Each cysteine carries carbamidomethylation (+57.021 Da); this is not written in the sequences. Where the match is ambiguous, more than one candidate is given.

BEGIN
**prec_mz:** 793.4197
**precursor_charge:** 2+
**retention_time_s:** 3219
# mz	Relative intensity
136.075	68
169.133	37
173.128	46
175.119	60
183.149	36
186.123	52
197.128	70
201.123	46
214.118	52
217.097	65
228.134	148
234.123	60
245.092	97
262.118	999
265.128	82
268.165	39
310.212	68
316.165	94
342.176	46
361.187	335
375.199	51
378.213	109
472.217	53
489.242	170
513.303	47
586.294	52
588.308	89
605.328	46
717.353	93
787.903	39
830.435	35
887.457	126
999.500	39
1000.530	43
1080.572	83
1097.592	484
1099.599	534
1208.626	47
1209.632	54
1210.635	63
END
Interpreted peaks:
375.199 y4
588.308 y6
717.353 y7
830.435 y8
887.457 y9
1000.530 y10
262.118 b2
361.187 b3
489.242 b4
586.294 b5
1097.592 b10
186.123 y2-H2O
1208.626 y12-NH3
245.092 b2-NH3
472.217 b4-NH3
1080.572 b10-NH3
234.123 a2
214.118 internal-NV
228.134 internal-VQ
268.165 internal-PLG
342.176 internal-NVQ
1209.632 y12-NH3 13C
1210.635 y12-NH3 13C2
ID: FNVQPLGIEVNGNGK
Estimated probability: 0.99
Intensity explained: 69%
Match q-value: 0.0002
Measured neutral mass: 1584.825 Da
Order not shown by the fragments: F1-N2, G12-K15

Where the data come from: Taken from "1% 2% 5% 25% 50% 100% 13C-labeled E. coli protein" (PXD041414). The sample analysed here came from Escherichia coli. E. coli grown in M9 with 12C/13C glucose mixes; TCA-acetone protein extraction, FASP trypsin digestion; UltiMate 3000 nanoLC with Orbitrap Fusion Tribrid, data-dependent acquisition. Conditions of this sample: material: cells; medium: M9 minimal medium with glucose; extract: TCA-acetone protein extract, FASP tryptic digest; treatment: 13C-glucose labelling; dose: 5% 13C atom abundance. Digested with trypsin. Acquired on Orbitrap Fusion with HCD.